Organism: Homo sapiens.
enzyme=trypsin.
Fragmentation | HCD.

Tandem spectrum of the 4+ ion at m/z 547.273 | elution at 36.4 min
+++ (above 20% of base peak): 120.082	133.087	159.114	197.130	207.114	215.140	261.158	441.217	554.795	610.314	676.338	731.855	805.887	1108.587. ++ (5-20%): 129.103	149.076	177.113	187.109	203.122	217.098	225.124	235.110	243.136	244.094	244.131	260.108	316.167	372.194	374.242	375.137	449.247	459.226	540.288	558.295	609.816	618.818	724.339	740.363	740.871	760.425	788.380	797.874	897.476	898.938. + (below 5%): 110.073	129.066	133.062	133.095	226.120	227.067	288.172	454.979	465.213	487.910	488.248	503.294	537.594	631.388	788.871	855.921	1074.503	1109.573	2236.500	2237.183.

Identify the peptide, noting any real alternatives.
ELFSVMQDQPNHEKELNK (0.99)

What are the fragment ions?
{"Imm-F": 120.082, "y9^2+": 554.795, "y13^2+": 805.887, "y10-NH3^2+": 610.314, "y12-NH3^2+": 731.855, "int SV-CO": 159.114, "a2": 215.140, "y11^2+": 676.338, "y9": 1108.587, "y2": 261.158, "int FS-CO": 207.114, "y1-H2O": 129.103, "int FS-H2O": 217.098, "y12^2+ 13C": 740.871, "b2": 243.136, "y12^2+": 740.363, "b4-H2O": 459.226, "int QD": 244.094, "int SV": 187.109, "y3": 374.242, "y7^2+": 449.247, "y10-H2O^2+": 609.816, "int MQ": 260.108, "int FS": 235.110, "b5-H2O": 558.295, "b2-H2O": 225.124, "y10^2+": 618.818, "int MQD": 375.137, "y15^2+": 898.938, "y7": 897.476, "b3-H2O": 372.194, "y6": 760.425, "y2-NH3": 244.131, "y5": 631.388, "int QP": 226.120, "y13^3+": 537.594, "Imm-H": 110.073}